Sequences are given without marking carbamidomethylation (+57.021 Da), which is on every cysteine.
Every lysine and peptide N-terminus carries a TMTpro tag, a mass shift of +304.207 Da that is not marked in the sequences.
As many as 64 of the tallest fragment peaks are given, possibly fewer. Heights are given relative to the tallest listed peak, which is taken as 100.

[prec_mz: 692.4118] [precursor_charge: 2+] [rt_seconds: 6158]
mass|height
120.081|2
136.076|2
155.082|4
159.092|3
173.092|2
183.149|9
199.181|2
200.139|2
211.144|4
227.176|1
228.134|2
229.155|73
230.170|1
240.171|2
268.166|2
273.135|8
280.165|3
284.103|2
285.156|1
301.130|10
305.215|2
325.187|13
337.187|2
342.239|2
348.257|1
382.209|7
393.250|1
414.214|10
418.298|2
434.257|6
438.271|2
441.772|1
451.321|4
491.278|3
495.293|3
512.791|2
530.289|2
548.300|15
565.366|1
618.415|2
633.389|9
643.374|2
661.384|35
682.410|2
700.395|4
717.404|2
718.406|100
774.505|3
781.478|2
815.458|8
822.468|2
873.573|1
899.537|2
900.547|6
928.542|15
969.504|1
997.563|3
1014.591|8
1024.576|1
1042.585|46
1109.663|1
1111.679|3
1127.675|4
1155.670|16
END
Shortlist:
- EGGLGPLNIPL | 0.99
Chemical formula: C57[13C]7H107N13[15N]2O18
Calculated monoisotopic mass: 1382.8094 Da
Precursor error: -0.3 ppm
Bond coverage: 9 of 10
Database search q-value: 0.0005
Termini: one end was not made by the enzyme
Order not shown by the fragments: P10-L11
What each peak is:
ion	m/z
int(GP)	155.08
int(LN-CO)	200.14
y2-H2O	211.14
int(LN)	228.13
y2	229.16
int(LGP)	268.17
int(GGLG)	285.16
cleaved tag	305.22
int(PLN)	325.19
y3	342.24
int(GPLN)	382.21
b1	434.26
y4-H2O	438.27
b2	491.28
b3-H2O	530.29
b3	548.30
a4	633.39
b4-H2O	643.37
b4	661.38
b5-H2O	700.40
b5	718.41
b6	815.46
a7	900.55
b7	928.54
a8	1014.59
b8-H2O	1024.58
b8	1042.59
a9	1127.68
b9	1155.67

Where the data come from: The sample under study is from Rattus norvegicus. Experimental condition: material: hippocampus; time: aged (70 weeks old at start); tmt mix: ethanol gavage and water gavage rats; fraction: 4. The digestion used trypsin. Mass spectrometer used: Q Exactive HF.